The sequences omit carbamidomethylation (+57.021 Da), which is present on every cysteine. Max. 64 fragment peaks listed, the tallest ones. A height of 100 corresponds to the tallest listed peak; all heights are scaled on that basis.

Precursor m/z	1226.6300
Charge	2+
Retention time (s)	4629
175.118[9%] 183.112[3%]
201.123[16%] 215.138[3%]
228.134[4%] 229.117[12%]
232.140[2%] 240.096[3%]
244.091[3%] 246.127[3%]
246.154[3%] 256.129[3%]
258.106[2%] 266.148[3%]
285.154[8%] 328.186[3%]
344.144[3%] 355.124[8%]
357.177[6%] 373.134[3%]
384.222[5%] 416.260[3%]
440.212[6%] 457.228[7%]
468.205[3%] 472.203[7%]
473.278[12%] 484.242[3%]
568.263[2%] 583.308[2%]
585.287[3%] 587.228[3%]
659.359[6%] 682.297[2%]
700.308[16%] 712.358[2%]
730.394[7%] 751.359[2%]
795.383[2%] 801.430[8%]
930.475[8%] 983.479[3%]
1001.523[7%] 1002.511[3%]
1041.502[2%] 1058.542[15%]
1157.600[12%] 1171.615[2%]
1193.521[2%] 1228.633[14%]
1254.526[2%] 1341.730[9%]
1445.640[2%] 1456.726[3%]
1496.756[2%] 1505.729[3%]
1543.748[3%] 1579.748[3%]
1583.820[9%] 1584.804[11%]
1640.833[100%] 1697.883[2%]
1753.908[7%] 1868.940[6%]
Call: not identified
Measured neutral mass: 2451.245 Da

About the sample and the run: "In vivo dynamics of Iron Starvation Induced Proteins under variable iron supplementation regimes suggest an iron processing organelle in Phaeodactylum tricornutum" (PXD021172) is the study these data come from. Organism(s): Phaeodactylum tricornutum. The sample: material: cells. The protein sample was treated with trypsin for digestion. For these measurements the instrument was Q Exactive Plus.